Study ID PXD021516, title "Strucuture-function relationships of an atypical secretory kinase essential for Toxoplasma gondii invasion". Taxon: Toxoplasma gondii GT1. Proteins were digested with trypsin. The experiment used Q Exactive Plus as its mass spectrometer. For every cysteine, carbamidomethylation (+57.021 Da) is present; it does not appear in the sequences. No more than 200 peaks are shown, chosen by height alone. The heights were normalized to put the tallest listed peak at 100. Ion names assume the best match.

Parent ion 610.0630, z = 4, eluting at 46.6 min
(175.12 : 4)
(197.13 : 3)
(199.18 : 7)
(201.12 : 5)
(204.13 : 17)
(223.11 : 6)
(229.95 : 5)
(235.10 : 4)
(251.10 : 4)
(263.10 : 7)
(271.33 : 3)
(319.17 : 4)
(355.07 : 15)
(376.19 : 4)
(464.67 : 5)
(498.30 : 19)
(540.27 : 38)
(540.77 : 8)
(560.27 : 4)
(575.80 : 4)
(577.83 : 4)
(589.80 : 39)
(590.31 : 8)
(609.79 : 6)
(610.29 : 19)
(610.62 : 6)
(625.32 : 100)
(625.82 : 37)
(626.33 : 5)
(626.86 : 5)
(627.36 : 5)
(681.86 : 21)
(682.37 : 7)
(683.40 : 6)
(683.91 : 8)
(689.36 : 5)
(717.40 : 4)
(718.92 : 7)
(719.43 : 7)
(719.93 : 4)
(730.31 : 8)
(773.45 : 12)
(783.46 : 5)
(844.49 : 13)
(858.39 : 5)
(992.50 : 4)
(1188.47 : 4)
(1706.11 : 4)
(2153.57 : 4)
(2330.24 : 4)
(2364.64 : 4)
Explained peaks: VT internal at 201.12, y_2 at 204.13, y_3 at 319.17, b_4 at 498.30, b_9 2+ at 540.27, b_9 2+ iso1 at 540.77, b_10 2+ at 589.80, b_10 2+ iso1 at 590.31, b_11 2+ at 625.32, b_11 2+ iso1 at 625.82, b_11 2+ iso2 at 626.33, b_12 2+ at 681.86, b_12 2+ iso1 at 682.37, y_6-NH3 at 730.31
Leading candidate: IRIDPMTHDVALVTQQNWDGK
Estimated probability: 0.90
Next best: none
Modifications: none
Chemical formula: C106H169N31O33S
Calculated monoisotopic mass: 2436.2220 Da
Error: +0.4 ppm
Intensity explained: 59%
Source protein: Putative thioredoxin (TGGT1_209950, A0A125YJX1)
Residues: 26-46
Observed mass: 2436.223 Da